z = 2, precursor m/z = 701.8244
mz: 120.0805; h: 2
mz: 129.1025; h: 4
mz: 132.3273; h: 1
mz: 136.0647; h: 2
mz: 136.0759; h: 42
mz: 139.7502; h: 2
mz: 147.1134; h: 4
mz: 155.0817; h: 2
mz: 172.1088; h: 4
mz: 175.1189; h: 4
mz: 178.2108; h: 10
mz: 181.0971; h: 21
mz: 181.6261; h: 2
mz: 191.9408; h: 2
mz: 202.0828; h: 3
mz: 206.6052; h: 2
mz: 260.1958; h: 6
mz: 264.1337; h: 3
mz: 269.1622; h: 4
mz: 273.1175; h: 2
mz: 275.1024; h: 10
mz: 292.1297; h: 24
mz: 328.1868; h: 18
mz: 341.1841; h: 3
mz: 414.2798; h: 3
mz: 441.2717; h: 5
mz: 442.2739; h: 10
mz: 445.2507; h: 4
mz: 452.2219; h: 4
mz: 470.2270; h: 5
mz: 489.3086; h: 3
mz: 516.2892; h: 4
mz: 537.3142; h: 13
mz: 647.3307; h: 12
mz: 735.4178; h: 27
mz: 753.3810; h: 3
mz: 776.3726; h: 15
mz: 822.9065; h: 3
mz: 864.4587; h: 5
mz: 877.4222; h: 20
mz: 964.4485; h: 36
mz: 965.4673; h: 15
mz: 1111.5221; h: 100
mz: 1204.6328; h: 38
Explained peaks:
175.1189: y1
445.2507: y4
516.2892: y5
647.3307: y6
776.3726: y7
877.4222: y8
964.4485: y9
1111.5221: y10
292.1297: b2
275.1024: b2-NH3
264.1337: a2
120.0805: imm. F
136.0759: imm. Y
Putative peptide: YQFSTEMAAQAR 0.99
Calculated mass: 1401.6347 Da
Bond coverage: 8 of 11
Neutral mass: 1401.634 Da

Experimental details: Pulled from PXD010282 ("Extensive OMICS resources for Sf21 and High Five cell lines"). Species in the dataset: Spodoptera frugiperda and Trichoplusia ni. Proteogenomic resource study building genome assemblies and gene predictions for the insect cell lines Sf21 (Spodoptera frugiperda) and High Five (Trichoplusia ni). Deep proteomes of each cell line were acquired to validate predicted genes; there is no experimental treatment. Sample details: strain: High Five; material: cells; extract: tryptic peptides, high pH reversed-phase prefractionated; method: MaxQuant Andromeda peak list, HCD FTMS. The digestion used trypsin. Fragment m/z values are singly charged equivalents where a charge could be assigned, and as recorded otherwise.